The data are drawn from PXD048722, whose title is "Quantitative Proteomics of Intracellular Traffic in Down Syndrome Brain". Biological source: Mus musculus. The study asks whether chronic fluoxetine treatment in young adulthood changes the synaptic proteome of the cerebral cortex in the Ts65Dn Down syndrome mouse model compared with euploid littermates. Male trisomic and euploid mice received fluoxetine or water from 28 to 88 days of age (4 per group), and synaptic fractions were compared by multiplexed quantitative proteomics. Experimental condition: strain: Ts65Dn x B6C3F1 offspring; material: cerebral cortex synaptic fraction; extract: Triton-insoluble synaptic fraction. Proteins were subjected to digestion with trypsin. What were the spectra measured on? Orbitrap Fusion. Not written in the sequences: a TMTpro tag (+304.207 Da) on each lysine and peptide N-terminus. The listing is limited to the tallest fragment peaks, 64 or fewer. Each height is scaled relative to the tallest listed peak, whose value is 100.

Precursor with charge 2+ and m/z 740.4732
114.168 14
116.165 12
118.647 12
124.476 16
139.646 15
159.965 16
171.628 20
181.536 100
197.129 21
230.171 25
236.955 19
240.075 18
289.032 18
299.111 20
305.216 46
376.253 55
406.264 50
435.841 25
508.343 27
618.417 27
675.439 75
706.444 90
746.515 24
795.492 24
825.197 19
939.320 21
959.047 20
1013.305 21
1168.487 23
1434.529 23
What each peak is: 305.216 cleaved tag, 406.264 b1, 508.343 y2, 618.417 b3, 675.439 b4, 706.444 y4
Ranking: {"TIVGVPTGK": 0.99}
Chemical formula: C55[13C]14H120N12[15N]4O18
Calculated monoisotopic mass: 1478.9318 Da
Share of listed intensity explained: 35%
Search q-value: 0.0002
Protein: Zinc finger C2HC domain-containing protein 1A (Zc2hc1a, Q8BJH1)
Protein positions: 198-206
Organism: Mus musculus
Neutral mass: 1478.932 Da
Order not shown by the fragments: I2-V3, P6-T7, G8-K9